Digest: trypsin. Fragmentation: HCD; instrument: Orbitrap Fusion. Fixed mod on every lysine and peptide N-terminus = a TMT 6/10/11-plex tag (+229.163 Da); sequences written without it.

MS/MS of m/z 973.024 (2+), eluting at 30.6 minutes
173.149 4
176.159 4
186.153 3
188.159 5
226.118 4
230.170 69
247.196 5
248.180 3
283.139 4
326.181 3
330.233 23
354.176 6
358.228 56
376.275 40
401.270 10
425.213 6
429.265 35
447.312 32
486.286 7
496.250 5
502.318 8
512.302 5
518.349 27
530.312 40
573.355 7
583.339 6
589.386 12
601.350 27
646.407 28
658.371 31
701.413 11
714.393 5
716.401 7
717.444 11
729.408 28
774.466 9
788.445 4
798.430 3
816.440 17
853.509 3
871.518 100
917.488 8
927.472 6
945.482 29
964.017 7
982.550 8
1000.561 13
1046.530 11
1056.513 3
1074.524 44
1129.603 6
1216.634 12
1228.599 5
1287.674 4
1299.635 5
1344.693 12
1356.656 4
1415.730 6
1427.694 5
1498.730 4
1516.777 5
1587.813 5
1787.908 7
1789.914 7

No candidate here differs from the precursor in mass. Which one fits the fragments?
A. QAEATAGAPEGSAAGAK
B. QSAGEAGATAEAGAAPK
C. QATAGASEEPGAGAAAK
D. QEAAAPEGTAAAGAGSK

C; QATAGASEEPGAGAAAK. Matches among the b and y ions: 9 for A, 3 for B, 30 for C and 3 for D.

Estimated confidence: 0.99
Peak annotations:
- int. PGA, 226.118
- tag ion, 230.170
- int. PGAG, 283.139
- a1+, 330.233
- int. PGAGA, 354.176
- b1+, 358.228
- y1+, 376.275
- a2+, 401.270
- int. PGAGAA, 425.213
- b2+, 429.265
- y2+, 447.312
- a3+, 502.318
- b3-H2O+, 512.302
- y3+, 518.349
- b3+, 530.312
- a4+, 573.355
- b4-H2O+, 583.339
- y4+, 589.386
- b4+, 601.350
- y5+, 646.407
- b5+, 658.371
- a6+, 701.413
- y6+, 717.444
- b6+, 729.408
- y7+, 774.466
- a7+, 788.445
- b7-H2O+, 798.430
- b7+, 816.440
- y8+, 871.518
- a8+, 917.488
- b8-H2O+, 927.472
- b8+, 945.482
- precursor-H2O++, 964.017
- y9-H2O+, 982.550
- y9+, 1000.561
- a9+, 1046.530
- b9-H2O+, 1056.513
- b9+, 1074.524
- y10+, 1129.603
- y11+, 1216.634
- b11+, 1228.599
- y12+, 1287.674
- b12+, 1299.635
- y13+, 1344.693
- b13+, 1356.656
- y14+, 1415.730
- b14+, 1427.694
- b15+, 1498.730
- y15+, 1516.777
- y16+, 1587.813